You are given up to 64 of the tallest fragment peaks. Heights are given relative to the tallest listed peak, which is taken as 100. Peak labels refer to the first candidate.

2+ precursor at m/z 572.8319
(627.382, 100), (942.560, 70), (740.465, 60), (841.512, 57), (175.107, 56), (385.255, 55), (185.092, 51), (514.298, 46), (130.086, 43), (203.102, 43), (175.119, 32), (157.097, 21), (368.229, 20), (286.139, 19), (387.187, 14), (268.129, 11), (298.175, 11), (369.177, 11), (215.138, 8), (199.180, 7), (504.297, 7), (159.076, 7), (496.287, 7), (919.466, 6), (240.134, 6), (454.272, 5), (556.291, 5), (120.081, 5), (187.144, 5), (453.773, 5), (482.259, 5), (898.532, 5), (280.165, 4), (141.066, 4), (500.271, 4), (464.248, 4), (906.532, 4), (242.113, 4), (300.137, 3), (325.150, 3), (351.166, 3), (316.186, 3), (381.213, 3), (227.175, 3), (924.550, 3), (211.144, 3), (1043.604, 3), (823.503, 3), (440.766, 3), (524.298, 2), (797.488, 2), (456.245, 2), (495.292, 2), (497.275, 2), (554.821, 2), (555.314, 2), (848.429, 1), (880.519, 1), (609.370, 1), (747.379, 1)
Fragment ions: a2 = 175.11 | y1 = 175.12 | b2-H2O = 185.09 | int(TL-CO) = 187.14 | int(LI-CO) = 199.18 | b2 = 203.10 | int(PI) = 211.14 | int(TL) = 215.14 | int(LI) = 227.18 | b3-H2O = 286.14 | int(TTL-H2O) = 298.18 | int(TTL) = 316.19 | y3-NH3 = 368.23 | y3 = 385.26 | b4-H2O = 387.19 | y4-H2O = 496.29 | y4-NH3 = 497.28 | b5-H2O = 500.27 | y4 = 514.30 | y5-H2O = 609.37 | y5 = 627.38 | y6 = 740.47 | y7-H2O = 823.50 | y7 = 841.51 | y8-H2O = 924.55 | y8 = 942.56 | y9 = 1043.60
Matches:
- TTTTLIEPIR	99%
Modified residues: none
Chemical formula: C50H89N13O17
Calculated monoisotopic mass: 1143.6499 Da
Precursor mass error: -0.6 ppm
Share of listed intensity explained: 78%
Cleavages seen: 8 of 9
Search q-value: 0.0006
Stretches of unproven order: P8-I9

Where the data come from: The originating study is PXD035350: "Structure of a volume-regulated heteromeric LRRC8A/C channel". The study covers Homo sapiens and Mus musculus. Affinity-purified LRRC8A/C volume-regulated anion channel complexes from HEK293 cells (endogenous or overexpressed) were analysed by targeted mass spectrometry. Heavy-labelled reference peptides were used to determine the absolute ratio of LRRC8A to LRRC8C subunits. Proteolysis: trypsin. The instrument was Orbitrap Exploris 480.